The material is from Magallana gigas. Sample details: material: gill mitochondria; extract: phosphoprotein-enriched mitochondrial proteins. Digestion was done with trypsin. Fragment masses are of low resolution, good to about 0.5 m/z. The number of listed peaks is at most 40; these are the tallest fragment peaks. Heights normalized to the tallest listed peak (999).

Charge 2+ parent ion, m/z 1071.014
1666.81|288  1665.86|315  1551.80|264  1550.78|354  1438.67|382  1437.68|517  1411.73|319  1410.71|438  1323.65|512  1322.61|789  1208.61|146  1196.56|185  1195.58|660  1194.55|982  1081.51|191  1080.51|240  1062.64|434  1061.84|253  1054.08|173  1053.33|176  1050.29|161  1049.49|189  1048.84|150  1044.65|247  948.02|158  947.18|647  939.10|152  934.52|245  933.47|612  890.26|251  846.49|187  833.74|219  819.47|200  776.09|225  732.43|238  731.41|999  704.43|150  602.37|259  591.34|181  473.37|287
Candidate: TFNIDLDKNFSDEEIGAGR
Certainty: confident, 99%
Modified residues: none | Formula: C92H141N25O34 | Backbone bonds with an ion: 13 of 18 | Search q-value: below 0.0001 | Precursor neutral mass: 2140.013 Da | Residues the ladder does not order: T1-F2, I15-R19
Marked peaks:
473.37	y(5)
591.34	b(5)
602.37	y(6)
704.43	b(6)
731.41	y(7)
732.43	y(7)+i
776.09	y(14)^2
819.47	b(7)
833.74	y(15)^2
846.49	y(8)
890.26	y(16)^2
933.47	y(9)
934.52	y(9)+i
947.18	y(17)^2
1061.84	parent-H2O^2
1080.51	y(10)
1081.51	y(10)+i
1194.55	y(11)
1195.58	y(11)+i
1208.61	b(10)
1322.61	y(12)
1323.65	y(12)+i
1410.71	b(12)
1411.73	b(12)+i
1437.68	y(13)
1438.67	y(13)+i
1550.78	y(14)
1551.80	y(14)+i
1665.86	y(15)
1666.81	y(15)+i